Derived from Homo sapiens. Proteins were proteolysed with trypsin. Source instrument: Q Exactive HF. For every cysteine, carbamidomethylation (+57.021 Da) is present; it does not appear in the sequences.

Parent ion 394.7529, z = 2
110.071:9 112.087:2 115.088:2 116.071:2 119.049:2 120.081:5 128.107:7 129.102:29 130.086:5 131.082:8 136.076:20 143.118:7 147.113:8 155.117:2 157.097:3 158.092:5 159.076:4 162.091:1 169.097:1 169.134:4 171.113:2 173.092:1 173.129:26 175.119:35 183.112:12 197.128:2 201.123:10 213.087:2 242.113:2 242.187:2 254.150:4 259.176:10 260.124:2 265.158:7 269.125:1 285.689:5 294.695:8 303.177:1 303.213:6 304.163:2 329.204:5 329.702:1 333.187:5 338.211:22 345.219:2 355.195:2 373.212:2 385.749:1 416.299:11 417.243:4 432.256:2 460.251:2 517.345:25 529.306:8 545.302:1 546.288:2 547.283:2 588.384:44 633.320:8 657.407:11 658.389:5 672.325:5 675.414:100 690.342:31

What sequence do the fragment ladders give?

For precursor m/z 394.7529 and charge 2+: neutral mass 787.491 Da.

y series, reading in from the C-terminus, initial value water plus a proton (19.018):
y1 175.119: +156.101 = R
y2 303.213: +128.094 = K
y3 416.299: +113.086 = L/I
y4 517.345: +101.046 = T
y5 588.384: +71.039 = A
y6 675.414: +87.030 = S
Last y ion to MH+: 113.08 = L/I

b series, reading in from the N-terminus, initial value a proton (1.007):
b2 201.123: +200.116 = possibly L/I + S, or T + V
b4 373.212: +172.089 = possibly A + T
From the last b ion to the whole peptide (MH+, less water): 397.28 = an unassigned stretch

The matched sequence, ISATLKR, has a theoretical mass of 787.492 Da. The steps do not tell L from I, so the letters chosen there are not shown by the ladders.

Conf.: 99%
Assigned peaks: {"R-NH3 immonium": 112.087, "internal-SA-CO": 131.082, "y1-NH3": 158.092, "internal-SA": 159.076, "internal-AT": 173.092, "a2": 173.129, "y1": 175.119, "b2-H2O": 183.112, "b2": 201.123, "internal-SAT-H2O": 242.113, "internal-LK": 242.187, "b3-H2O": 254.150, "y4^2+": 259.176, "internal-SAT": 260.124, "y5-H2O^2+": 285.689, "y5^2+": 294.695, "y2": 303.213, "y6-H2O^2+": 329.204, "y6-NH3^2+": 329.702, "y6^2+": 338.211, "b4-H2O": 355.195, "b4": 373.212, "prec-H2O^2+": 385.749, "y3": 416.299, "y4": 517.345, "y5": 588.384, "y6-H2O": 657.407, "y6-NH3": 658.389, "y6": 675.414}